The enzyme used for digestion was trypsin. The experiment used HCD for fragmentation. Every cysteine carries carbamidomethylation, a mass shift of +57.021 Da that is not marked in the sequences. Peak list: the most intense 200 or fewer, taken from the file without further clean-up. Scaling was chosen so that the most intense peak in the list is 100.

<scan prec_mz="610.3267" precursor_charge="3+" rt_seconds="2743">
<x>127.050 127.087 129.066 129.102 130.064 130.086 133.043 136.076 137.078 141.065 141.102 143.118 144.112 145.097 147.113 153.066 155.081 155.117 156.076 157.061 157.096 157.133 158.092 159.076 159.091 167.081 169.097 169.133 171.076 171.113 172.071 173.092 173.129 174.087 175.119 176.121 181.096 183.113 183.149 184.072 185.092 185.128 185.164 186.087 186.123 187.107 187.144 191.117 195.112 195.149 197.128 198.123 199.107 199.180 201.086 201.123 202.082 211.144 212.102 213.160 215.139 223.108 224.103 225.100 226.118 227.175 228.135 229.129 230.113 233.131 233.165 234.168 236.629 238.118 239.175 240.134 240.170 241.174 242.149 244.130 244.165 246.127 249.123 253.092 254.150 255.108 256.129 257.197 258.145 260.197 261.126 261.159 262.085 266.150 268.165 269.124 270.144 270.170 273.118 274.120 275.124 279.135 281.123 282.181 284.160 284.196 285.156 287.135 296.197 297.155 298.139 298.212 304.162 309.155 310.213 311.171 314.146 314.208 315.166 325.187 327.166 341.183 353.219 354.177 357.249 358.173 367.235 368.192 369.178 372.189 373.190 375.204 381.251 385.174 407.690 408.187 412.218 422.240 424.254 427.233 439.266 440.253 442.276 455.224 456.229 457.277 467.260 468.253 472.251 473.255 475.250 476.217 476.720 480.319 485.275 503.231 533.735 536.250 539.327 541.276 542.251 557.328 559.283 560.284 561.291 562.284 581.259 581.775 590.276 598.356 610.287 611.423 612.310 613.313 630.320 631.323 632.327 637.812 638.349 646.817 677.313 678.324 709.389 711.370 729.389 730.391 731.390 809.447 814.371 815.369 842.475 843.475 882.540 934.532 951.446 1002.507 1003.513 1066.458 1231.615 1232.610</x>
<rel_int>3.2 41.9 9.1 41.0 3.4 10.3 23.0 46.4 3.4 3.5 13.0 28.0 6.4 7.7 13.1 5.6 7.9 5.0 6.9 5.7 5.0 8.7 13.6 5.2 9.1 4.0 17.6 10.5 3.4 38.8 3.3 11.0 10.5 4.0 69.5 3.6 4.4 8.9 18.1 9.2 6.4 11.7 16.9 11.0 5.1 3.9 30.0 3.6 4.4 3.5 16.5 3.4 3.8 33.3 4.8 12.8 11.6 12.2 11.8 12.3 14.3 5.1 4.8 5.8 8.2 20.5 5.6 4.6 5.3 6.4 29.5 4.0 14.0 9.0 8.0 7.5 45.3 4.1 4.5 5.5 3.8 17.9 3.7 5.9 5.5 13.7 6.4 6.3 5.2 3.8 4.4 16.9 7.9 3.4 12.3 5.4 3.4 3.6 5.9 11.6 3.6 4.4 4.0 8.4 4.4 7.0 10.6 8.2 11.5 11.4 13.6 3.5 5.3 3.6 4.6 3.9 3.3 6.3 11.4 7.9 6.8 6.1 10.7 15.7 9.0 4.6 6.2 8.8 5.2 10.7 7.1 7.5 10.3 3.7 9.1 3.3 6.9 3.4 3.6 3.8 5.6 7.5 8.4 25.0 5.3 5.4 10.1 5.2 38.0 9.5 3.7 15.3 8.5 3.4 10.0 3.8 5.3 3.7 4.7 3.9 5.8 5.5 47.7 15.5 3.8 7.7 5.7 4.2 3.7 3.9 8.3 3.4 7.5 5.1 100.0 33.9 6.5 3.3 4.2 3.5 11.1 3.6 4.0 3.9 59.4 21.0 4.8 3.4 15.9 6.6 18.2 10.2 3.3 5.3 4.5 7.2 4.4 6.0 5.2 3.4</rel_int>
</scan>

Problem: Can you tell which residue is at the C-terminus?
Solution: Arginine (R)

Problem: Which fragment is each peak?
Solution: 133.043 immonium C(cam) | 143.118 a2 | 158.092 y1-17 | 171.113 b2 | 175.119 y1 | 176.121 y1 M+1 | 212.102 int(GAT-18) | 230.113 int(GAT) | 236.629 y4^2+ | 238.118 int(ASP-18) | 240.134 int(VAS-18) | 242.149 int(IGA) | 255.108 int(ANS-18) | 256.129 int(ASP) | 258.145 int(VAS) | 273.118 int(ANS) | 284.196 int(IIG) | 285.156 b3 | 287.135 y2-17 | 296.197 int(SII-18) | 297.155 int(NSI-18) | 298.139 int(PAE) | 304.162 y2 | 314.208 int(SII) | 315.166 int(NSI) | 327.166 int(ASPA) | 354.177 b4-18 | 358.173 y3-17 | 372.189 b4 | 373.190 int(CLV) | 385.174 int(SPAE) | 455.224 y4-17 | 456.229 y4-17 M+1 | 457.277 a5 | 467.260 b5-18 | 472.251 y4 | 473.255 y4 M+1 | 485.275 b5 | 541.276 y5-18 | 559.283 y5 | 560.284 y5 M+1 | 561.291 y5 M+2 | 598.356 b6 | 612.310 y6-18 | 613.313 y6-18 M+1 | 630.320 y6 | 631.323 y6 M+1 | 632.327 y6 M+2 | 638.349 b7-17 | 709.389 b8-17 | 729.389 y7 | 730.391 y7 M+1 | 731.390 y7 M+2 | 809.447 b9-18 | 842.475 y8 | 843.475 y8 M+1 | 1002.507 y9 | 1003.513 y9 M+1 | 1231.615 y12 | 1232.610 y12 M+1

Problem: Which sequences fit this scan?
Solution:
- VANSIIGATCLVASPAER (very strong)